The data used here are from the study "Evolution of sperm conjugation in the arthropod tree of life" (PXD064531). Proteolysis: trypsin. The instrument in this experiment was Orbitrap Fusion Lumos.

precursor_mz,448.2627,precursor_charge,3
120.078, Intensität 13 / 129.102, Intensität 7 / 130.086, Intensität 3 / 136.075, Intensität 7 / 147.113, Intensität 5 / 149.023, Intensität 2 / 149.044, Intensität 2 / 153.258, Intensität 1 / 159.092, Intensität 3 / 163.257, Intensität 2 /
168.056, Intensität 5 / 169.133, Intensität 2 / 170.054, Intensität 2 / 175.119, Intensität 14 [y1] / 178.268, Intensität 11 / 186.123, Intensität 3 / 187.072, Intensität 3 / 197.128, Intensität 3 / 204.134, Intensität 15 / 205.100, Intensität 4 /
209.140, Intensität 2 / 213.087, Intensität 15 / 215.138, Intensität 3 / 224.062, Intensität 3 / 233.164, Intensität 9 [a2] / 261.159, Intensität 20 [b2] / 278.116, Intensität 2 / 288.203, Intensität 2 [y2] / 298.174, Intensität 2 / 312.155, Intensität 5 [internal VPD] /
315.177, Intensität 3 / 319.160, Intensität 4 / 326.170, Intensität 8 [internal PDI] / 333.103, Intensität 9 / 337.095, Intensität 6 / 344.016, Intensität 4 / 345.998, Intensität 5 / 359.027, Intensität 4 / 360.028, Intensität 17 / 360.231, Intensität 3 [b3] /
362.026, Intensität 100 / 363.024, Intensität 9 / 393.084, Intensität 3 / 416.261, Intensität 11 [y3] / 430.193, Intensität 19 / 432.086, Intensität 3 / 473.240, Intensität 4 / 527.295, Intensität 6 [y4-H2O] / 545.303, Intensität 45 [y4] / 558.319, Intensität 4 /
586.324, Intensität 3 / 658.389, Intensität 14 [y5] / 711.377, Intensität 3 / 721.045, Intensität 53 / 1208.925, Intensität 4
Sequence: FLVPDIIEQLR (99%)
Mods: none; Theoretical neutral mass: 1341.7656 Da; Precursor error: +0.5 ppm; From protein: Peptidase M24 domain-containing protein (g.21673, A0A1B6EZL9); Residues: 172-182; Residues whose order the peaks leave open: F1-L2, P4-I6